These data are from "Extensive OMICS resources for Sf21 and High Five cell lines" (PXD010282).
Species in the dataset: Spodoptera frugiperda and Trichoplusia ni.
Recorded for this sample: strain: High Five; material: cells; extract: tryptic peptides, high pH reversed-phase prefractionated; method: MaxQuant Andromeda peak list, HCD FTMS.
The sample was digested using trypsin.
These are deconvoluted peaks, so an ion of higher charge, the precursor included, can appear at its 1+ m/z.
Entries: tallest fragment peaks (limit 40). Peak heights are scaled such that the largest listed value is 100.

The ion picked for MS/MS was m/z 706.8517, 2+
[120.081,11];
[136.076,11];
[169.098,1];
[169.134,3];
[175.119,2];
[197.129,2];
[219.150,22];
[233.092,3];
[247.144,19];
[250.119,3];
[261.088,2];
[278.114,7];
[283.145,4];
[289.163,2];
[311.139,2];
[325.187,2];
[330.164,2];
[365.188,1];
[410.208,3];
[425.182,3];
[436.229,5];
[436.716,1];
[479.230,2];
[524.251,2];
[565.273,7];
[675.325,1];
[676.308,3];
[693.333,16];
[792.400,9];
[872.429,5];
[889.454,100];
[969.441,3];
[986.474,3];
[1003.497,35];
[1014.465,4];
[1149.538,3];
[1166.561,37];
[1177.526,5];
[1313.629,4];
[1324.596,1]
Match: VFYNPVQEFNR 0.99
Modifications: none
Elemental formula: C66H93N17O18
Monoisotopic mass: 1411.6884 Da
Mass error: +0.3 ppm
Share of listed intensity explained: 93%
Cleavages seen: 10 of 10
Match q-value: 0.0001
Ion assignments:
[120.081,11] <imm F>;
[136.076,11] <imm Y>;
[169.098,1] <?>;
[169.134,3] <internal PV-28>;
[175.119,2] <y1>;
[197.129,2] <internal PV>;
[219.150,22] <a2>;
[233.092,3] <?>;
[247.144,19] <b2>;
[250.119,3] <internal YN-28>;
[261.088,2] <?>;
[278.114,7] <internal YN>;
[283.145,4] <internal FY-28>;
[289.163,2] <y2>;
[311.139,2] <internal FY>;
[325.187,2] <internal PVQ>;
[330.164,2] <?>;
[365.188,1] <?>;
[410.208,3] <b3>;
[425.182,3] <internal FYN>;
[436.229,5] <y3>;
[436.716,1] <y7-17^2>;
[479.230,2] <?>;
[524.251,2] <b4>;
[565.273,7] <y4>;
[675.325,1] <y5-18>;
[676.308,3] <y5-17>;
[693.333,16] <y5>;
[792.400,9] <y6>;
[872.429,5] <y7-17>;
[889.454,100] <y7>;
[969.441,3] <?>;
[986.474,3] <y8-17>;
[1003.497,35] <y8>;
[1014.465,4] <?>;
[1149.538,3] <y9-17>;
[1166.561,37] <y9>;
[1177.526,5] <?>;
[1313.629,4] <y10>;
[1324.596,1] <?>